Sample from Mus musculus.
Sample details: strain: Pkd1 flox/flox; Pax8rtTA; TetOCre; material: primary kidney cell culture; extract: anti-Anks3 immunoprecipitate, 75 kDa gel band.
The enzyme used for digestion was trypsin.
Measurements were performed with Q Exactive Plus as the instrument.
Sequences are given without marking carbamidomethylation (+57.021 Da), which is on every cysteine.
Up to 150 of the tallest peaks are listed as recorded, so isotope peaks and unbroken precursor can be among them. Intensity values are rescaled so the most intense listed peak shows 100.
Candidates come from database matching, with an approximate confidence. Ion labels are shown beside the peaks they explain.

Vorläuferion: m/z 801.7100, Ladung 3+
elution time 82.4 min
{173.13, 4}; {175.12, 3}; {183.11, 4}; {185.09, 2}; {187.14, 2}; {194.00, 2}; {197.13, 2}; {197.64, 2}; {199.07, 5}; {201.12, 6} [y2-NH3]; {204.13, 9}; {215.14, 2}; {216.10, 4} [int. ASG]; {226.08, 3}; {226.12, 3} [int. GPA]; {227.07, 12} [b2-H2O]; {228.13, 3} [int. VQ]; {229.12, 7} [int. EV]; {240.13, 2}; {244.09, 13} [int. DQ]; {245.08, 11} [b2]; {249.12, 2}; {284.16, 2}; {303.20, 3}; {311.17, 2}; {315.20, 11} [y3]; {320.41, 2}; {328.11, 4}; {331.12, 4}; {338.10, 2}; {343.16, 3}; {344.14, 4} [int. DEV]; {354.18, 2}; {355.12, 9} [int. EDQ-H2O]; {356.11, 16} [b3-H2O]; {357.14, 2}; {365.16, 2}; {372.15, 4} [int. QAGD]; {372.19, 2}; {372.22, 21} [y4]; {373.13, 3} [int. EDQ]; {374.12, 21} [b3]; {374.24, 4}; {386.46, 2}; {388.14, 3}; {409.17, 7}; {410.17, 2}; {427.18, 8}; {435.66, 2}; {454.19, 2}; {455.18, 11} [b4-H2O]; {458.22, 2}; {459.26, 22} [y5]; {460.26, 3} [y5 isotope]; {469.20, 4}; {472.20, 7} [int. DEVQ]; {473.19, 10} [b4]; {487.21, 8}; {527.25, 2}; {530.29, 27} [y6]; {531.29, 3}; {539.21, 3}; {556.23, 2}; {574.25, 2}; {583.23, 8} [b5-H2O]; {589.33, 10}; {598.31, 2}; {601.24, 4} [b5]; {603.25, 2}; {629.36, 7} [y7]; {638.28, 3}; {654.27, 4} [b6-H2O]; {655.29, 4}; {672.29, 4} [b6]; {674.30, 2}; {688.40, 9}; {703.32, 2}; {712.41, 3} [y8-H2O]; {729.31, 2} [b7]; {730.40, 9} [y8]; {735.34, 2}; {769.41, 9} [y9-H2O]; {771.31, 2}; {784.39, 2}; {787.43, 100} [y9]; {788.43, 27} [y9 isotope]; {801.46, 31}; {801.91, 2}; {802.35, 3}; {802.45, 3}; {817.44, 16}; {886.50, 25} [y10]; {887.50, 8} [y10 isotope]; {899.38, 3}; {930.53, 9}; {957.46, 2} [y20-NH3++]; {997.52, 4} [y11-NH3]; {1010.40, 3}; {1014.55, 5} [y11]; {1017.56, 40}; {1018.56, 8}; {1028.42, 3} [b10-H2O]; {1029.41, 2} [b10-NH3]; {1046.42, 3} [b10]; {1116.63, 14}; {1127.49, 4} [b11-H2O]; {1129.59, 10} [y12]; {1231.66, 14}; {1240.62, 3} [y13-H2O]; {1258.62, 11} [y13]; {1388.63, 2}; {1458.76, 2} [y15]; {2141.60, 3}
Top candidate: EDEVQAGDTTVEDQVGTVASGPAK (confidence 99%)
Modified residues: none
Share of listed intensity explained: 60%
Backbone bonds with an ion: 19 of 23
From protein: Leucine-rich repeat flightless-interacting protein 1 (Lrrfip1, Q3UZ39)
Protein positions: 409-432
Protein's organism: Mus musculus
Observed mass: 2402.108 Da
Residues the ladder does not order: E1-D2, D8-T9, P22-K24
Probably co-isolated: VGSQDVSLEVSQAVGK (2+), giving y2 204.13, y3 303.20, b4 372.19, y4 374.24, b5 487.21, y6 589.33, y7 688.40, y8 817.44, y9 930.53, y10 1017.56, y11 1116.63